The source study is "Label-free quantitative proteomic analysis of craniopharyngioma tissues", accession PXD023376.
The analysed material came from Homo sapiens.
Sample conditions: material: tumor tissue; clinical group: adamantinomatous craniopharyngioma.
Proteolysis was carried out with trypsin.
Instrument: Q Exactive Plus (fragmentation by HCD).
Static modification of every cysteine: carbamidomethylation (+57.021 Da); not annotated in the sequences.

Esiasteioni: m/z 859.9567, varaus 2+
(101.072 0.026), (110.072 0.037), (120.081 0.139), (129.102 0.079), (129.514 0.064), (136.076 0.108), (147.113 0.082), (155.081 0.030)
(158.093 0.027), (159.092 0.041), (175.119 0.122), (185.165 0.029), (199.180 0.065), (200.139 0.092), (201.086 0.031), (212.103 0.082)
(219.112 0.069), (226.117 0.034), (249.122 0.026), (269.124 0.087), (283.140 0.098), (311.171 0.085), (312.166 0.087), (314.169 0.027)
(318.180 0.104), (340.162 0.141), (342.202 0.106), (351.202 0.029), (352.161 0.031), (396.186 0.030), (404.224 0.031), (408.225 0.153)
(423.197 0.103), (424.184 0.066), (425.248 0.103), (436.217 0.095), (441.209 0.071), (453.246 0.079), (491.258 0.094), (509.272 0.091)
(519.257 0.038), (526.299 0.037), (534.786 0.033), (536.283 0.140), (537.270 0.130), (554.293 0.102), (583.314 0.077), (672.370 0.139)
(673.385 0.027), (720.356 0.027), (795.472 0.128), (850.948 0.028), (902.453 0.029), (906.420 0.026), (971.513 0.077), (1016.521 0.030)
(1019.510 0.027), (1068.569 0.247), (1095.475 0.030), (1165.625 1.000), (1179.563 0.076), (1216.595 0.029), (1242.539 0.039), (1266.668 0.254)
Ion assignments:
| m/z | ion |
|---|---|
| 147.113 | y1 +K |
| 672.370 | y5 |
| 971.513 | y8 +PTT |
| 1068.569 | y9 +P |
| 534.786 | y9^2 |
| 1165.625 | y10 +P |
| 583.314 | y10^2 |
| 1266.668 | y11 +T |
| 155.081 | b2 +GP |
| 269.124 | b3 +N |
| 340.162 | b4 +A |
| 453.246 | b5 +L |
| 554.293 | b6 +T |
| 129.102 | y1-18 |
| 436.217 | b5-17 |
| 536.283 | b6-18 |
| 537.270 | b6-17 |
| 312.166 | a4 |
| 425.248 | a5 |
| 526.299 | a6 |
| 850.948 | precursor-18^2 |
| 212.103 | int(PN) |
| 283.140 | int(PNA) |
| 159.092 | imm W |
Leading candidate: GPNALTPPPTTPEWIK - confident, 99%
Elemental formula: C80H123N19O23 | Cleavages seen: 9 of 15 | Source protein: Sodium/potassium-transporting ATPase subunit alpha-1 (ATP1A1, P05023) | Position in protein: 76-91 | Stretches of unproven order: G1-P2, P9-T11, P12-I15